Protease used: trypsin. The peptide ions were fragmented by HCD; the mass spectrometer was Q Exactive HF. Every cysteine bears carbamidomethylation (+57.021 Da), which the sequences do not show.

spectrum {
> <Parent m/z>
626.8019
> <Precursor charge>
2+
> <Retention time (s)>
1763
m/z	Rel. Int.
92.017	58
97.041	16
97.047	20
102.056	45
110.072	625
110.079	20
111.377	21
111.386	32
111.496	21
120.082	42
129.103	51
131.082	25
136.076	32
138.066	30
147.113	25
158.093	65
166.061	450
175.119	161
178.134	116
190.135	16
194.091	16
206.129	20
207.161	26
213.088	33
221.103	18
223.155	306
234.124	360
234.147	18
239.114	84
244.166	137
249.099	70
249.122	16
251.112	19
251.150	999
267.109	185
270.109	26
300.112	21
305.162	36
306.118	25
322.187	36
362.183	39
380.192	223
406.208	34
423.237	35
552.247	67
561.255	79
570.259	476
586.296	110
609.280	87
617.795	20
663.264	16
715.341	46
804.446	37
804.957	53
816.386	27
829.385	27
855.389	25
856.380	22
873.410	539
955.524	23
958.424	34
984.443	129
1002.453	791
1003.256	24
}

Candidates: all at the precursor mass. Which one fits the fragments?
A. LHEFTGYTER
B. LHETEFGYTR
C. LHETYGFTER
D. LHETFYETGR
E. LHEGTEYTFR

E.

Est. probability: 0.99
Fragment matches:
102.056 → Imm-E
110.072 → Imm-H
120.082 → Imm-F
136.076 → Imm-Y
158.093 → y1-NH3
175.119 → y1
223.155 → a2
239.114 → internal-HE-CO
249.099 → internal-HE-H2O
249.122 → internal-TF
251.150 → b2
267.109 → internal-HE
305.162 → y2-NH3
322.187 → y2
362.183 → b3-H2O
380.192 → b3
406.208 → y3-NH3
423.237 → y3
561.255 → y9-H2O²⁺
570.259 → y9²⁺
586.296 → y4
617.795 → precursor-H2O²⁺
715.341 → y5
816.386 → y6
856.380 → y7-NH3
873.410 → y7
984.443 → y8-H2O
1002.453 → y8